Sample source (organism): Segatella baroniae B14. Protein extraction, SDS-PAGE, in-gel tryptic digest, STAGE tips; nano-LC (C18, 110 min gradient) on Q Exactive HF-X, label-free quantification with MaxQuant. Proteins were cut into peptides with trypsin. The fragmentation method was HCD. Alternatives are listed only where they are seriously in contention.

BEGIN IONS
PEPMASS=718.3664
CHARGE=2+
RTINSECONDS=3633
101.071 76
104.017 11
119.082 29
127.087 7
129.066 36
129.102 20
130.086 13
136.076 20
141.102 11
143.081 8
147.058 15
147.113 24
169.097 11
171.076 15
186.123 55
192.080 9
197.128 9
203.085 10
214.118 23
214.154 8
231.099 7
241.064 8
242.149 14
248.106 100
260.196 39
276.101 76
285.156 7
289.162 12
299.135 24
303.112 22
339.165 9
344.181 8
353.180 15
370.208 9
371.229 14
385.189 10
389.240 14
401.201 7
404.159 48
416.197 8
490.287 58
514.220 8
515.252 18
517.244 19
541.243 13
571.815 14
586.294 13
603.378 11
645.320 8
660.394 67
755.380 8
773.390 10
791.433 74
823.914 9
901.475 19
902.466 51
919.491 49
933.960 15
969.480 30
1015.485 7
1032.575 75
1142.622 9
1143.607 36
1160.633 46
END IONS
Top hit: TC(+71.04)QLQMGITELK, moderate
Precursor neutral mass: 1434.718 Da
Fragment annotation: imm Q 101.071 | y1-H2O 129.102 | y1-NH3 130.086 | y1 147.113 | int QL-CO 214.154 | int TE 231.099 | int QL 242.149 | a2 248.106 | y2 260.196 | b2 276.101 | int C(+71.04)Q 303.112 | int ITE 344.181 | int QLQ 370.208 | y3-H2O 371.229 | y3 389.240 | int GITE 401.201 | b3 404.159 | int C(+71.04)QL 416.197 | y4 490.287 | b4 517.244 | y10-H2O²⁺ 571.815 | y6 660.394 | y7 791.433 | y8-H2O 901.475 | y8-NH3 902.466 | y8 919.491 | y9 1032.575 | y10-H2O 1142.622 | y10-NH3 1143.607 | y10 1160.633